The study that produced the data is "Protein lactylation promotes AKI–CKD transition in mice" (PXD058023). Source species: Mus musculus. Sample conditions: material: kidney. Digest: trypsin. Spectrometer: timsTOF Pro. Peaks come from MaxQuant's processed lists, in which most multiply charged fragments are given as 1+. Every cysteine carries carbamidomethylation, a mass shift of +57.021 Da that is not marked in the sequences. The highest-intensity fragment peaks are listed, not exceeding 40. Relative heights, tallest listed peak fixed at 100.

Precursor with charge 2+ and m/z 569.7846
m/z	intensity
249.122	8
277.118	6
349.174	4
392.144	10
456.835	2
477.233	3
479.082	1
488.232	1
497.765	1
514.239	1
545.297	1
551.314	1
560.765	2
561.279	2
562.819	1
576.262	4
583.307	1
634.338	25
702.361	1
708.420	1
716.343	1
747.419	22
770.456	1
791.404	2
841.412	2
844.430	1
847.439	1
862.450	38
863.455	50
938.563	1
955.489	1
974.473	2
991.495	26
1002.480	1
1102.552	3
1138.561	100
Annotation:
349.17	y3
634.34	y5
747.42	y6
862.45	y7
991.50	y8
277.12	b2
392.14	b3
576.26	b5
545.30	y4-H2O
844.43	y7-H2O
974.47	y8-NH3
249.12	a2
561.28	prec-NH3++
1138.56	prec
488.23	int AK[+86.0368]SD
Plausible peptides:
- FEDLAK[+86.0368]SDK: 90%
Modifications: hydroxyisobutyrylation on K6
Calculated mass: 1137.5554 Da
Bond coverage: 6 of 8
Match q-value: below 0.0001
Protein: High mobility group protein B2 (Hmgb2, P30681)
Position in protein: 60-68
Observed mass: 1137.555 Da
Order not fixed by the main ion series: S7-K9